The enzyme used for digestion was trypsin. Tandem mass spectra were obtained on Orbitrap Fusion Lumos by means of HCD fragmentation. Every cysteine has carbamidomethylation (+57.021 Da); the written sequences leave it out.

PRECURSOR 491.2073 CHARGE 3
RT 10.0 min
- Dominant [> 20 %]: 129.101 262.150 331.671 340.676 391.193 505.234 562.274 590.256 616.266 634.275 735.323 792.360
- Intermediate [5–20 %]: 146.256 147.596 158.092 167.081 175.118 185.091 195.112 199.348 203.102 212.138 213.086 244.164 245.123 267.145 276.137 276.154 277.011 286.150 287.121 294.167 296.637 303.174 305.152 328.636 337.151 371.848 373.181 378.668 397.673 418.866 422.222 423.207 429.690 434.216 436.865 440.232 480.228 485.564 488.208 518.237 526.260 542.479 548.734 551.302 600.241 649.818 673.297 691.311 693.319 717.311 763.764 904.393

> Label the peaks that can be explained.
y1-NH3 158.092
y1 175.118
b2-CH4SO 212.138
y2-NH3 245.123
y2 262.150
b2 276.137
b5-NH3^2 287.121
y3-H2O 373.181
y3 391.193
y4-NH3 488.208
y4 505.234
b5-CH4SO 526.260
b5 590.256
y5-H2O 616.266
y5 634.275
b6-CH4SO 673.297
y6-H2O 717.311
y6 735.323

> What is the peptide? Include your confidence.
M(+15.99)KQEGM(+15.99)TENESR
Estimated confidence: secure

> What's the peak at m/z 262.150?
m/z 262.150 corresponds to y2, i.e. the last 2 residues (SR), charge 1+.

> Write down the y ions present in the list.
y1, y2, y3, y4, y5 and y6.